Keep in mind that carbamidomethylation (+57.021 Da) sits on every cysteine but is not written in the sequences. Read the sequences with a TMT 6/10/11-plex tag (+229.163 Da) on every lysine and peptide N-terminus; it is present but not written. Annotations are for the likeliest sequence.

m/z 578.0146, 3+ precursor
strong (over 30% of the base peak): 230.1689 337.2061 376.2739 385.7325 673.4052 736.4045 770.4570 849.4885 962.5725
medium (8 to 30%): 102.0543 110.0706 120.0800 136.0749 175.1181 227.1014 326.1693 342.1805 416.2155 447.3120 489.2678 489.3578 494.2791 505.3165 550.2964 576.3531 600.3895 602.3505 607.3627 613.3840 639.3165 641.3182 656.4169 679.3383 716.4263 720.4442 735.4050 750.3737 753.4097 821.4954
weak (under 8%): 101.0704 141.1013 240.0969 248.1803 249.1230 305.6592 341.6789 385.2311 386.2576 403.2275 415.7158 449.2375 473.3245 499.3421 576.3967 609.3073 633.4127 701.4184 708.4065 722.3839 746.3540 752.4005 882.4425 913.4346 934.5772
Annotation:
102.0543	imm E
136.0749	imm Y
230.1689	intact tag
337.2061	y4²⁺
376.2739	y1
385.7325	y5²⁺
494.2791	b2
505.3165	y2
576.3531	y3
607.3627	b3
673.4052	y4
708.4065	a4
736.4045	b4
770.4570	y5
821.4954	a5
849.4885	b5
934.5772	a6
962.5725	b6
Hits:
#1 TYIELLPPAEK, confident, 99%
Molecular formula: C76[13C]8H136N14[15N]2O22
Monoisotopic mass: 1731.0224 Da
Precursor mass error: -0.3 ppm
Cleavages seen: 9 of 10
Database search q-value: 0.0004
Organism: Felis catus
Precursor neutral mass: 1731.022 Da
Residues the ladder does not order: T1-Y2

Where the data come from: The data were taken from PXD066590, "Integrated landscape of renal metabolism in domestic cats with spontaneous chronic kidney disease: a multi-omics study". This one is from Felis catus. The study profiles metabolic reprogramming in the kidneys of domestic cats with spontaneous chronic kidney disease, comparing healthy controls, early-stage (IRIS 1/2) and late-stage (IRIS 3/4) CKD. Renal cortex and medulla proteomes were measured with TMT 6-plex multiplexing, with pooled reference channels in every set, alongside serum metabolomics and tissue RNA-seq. Sample conditions: material: kidney cortex. The sample was digested using trypsin. Measurements were performed with Orbitrap Fusion Lumos as the instrument.